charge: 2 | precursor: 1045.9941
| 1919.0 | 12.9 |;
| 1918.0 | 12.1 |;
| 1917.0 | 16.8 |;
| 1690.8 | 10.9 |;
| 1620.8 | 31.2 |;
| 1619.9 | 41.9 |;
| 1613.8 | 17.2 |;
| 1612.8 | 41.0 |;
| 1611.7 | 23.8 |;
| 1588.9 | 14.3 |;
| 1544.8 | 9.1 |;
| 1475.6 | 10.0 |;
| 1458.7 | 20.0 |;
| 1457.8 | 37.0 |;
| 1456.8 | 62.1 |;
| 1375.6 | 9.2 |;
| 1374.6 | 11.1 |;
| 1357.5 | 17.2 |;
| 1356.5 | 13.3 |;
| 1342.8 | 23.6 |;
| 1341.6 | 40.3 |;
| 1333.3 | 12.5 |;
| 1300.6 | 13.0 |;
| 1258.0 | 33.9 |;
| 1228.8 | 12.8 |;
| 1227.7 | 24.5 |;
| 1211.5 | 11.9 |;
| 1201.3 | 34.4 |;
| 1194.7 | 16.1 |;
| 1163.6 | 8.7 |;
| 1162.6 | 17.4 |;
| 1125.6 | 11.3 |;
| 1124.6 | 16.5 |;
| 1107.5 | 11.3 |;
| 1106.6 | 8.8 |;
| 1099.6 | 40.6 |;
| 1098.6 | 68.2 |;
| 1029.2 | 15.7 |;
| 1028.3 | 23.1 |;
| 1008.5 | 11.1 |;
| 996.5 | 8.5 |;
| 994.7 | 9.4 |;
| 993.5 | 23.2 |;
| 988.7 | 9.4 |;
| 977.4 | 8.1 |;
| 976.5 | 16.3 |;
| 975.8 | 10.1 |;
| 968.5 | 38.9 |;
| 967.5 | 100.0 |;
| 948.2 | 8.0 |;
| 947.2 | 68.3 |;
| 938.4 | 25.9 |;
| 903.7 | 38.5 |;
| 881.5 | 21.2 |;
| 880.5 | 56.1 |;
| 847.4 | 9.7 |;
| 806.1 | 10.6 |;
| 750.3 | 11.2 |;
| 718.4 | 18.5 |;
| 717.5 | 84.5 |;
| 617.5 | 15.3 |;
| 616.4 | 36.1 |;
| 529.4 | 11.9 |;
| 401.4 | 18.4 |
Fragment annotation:
- y3, 401.4
- y4, 529.4
- y5, 616.4
- y6, 717.5
- y7, 880.5
- y8, 967.5
- y9, 1098.6
- y10, 1227.7
- y11, 1341.6
- y12, 1456.8
- y13, 1619.9
- y14++, 903.7
- y15++, 947.2
- y16++, 996.5
- b6, 750.3
- b8, 993.5
- b9, 1124.6
- b10, 1211.5
- b11, 1374.6
- b12, 1475.6
- b14, 1690.8
- b16, 1917.0
- b7-NH3, 847.4
- b8-NH3, 976.5
- b9-H2O, 1106.6
- b9-NH3, 1107.5
- b11-H2O, 1356.5
- b11-NH3, 1357.5
- b13-H2O, 1544.8
- y5 13C, 617.5
- y6 13C, 718.4
- y7 13C, 881.5
- y8 13C, 968.5
- b8-NH3 13C, 977.4
- y9 13C, 1099.6
- b9 13C, 1125.6
- y10 13C, 1228.8
- b11 13C, 1375.6
- y12 13C, 1457.8
- y13 13C, 1620.8
- b16 13C, 1918.0
Call: VVSWYDNEMSYTSQLIR [99%]
Mods: none; Chemical formula: C93H139N23O30S; Precursor mass error: -2.0 ppm; Matched intensity: 73%; Backbone bonds with an ion: 15 of 16; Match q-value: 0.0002; Protein: Glyceraldehyde-3-phosphate dehydrogenase (gapA, Q181T9); Organism: Clostridioides difficile

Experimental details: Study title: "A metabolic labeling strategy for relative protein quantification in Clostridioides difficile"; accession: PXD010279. In terms of species, the sample is from Clostridioides difficile 630. Cytosolic protein from sonicated cells, 14N sample mixed 1:1 with 15N heavy standard, SDS-PAGE with 10 gel slices, in-gel trypsin digestion, iRT peptides; nanoLC C18 80 min gradient, LTQ Orbitrap Velos Pro, top-20 DDA. The sample: strain: 630Δerm; material: cells; extract: cytosolic protein fraction; medium: brain heart infusion (BHI) complex medium; time: late exponential phase; internal standard: 15N-labelled cells grown on 15N-CDCM. The proteins were cleaved with trypsin. The measurements used LTQ Orbitrap Velos as the mass spectrometer and CID for fragmentation. Low-resolution MS/MS; allow 0.5 m/z on fragment masses.